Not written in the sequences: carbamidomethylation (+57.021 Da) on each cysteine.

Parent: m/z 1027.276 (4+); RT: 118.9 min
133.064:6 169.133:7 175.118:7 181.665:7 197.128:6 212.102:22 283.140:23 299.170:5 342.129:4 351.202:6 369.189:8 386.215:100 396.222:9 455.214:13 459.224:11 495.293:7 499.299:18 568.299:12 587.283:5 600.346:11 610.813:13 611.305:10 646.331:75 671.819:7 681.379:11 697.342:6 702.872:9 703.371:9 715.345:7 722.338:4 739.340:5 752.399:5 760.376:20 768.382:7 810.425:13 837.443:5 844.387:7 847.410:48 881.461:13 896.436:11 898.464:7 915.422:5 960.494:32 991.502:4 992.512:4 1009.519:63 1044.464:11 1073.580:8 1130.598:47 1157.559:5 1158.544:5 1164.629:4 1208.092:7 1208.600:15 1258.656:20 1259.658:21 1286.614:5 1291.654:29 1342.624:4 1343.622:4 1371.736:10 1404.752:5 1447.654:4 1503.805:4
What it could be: {"LPDELLEAQPNAIVSTPVFDGAQEAELQGLLSCTLPNR": "secure"}
PTMs: only the fixed ones
Elemental formula: C179H289N47O61S
Calculated monoisotopic mass: 4105.0678 Da
Matched intensity: 72%
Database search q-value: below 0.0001
Protein: DNA-directed RNA polymerase subunit beta (rpoB, P9WGY9)
Species: Mycobacterium tuberculosis
Precursor neutral mass: 4105.075 Da
Stretches of unproven order: L1-E4, P10-A12, I13-V14, S15-T16, P17-E26, P36-N37
Explained peaks:
133.064 6 unassigned
169.133 7 int. PV-CO
175.118 7 y1
181.665 7 unassigned
197.128 6 int. PV
212.102 22 int. PN
283.140 23 int. PNA
299.170 5 int. NAI
342.129 4 int. PDE
351.202 6 unassigned
369.189 8 y3-NH3
386.215 100 y3
396.222 9 int. PNAI
455.214 13 b4
459.224 11 int. PVFD
495.293 7 int. PNAIV
499.299 18 y4
568.299 12 b5
587.283 5 int. PVFDGA
600.346 11 y5
610.813 13 unassigned
611.305 10 unassigned
646.331 75 unassigned
671.819 7 unassigned
681.379 11 b6
697.342 6 int. PDELLE
702.872 9 unassigned
703.371 9 unassigned
715.345 7 unassigned
722.338 4 unassigned
739.340 5 unassigned
752.399 5 unassigned
760.376 20 y6
768.382 7 unassigned
810.425 13 b7
837.443 5 unassigned
844.387 7 unassigned
847.410 48 y7
881.461 13 b8
896.436 11 unassigned
898.464 7 unassigned
915.422 5 unassigned
960.494 32 y8
991.502 4 b9-H2O
992.512 4 b9-H2O 13C
1009.519 63 b9
1044.464 11 unassigned
1073.580 8 y9
1130.598 47 y10
1157.559 5 unassigned
1158.544 5 unassigned
1164.629 4 unassigned
1208.092 7 y22++
1208.600 15 y22++ 13C
1258.656 20 y11
1259.658 21 y11 13C
1286.614 5 unassigned
1291.654 29 b12
1342.624 4 unassigned
1343.622 4 unassigned
1371.736 10 y12
1404.752 5 unassigned
1447.654 4 unassigned
1503.805 4 b14

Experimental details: The biological source of the sample is Mycobacterium tuberculosis H37Rv. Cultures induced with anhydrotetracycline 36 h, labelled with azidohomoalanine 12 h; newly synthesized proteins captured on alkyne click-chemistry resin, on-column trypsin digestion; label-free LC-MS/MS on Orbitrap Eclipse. Digest: trypsin. Measurements were performed with Orbitrap Eclipse as the instrument.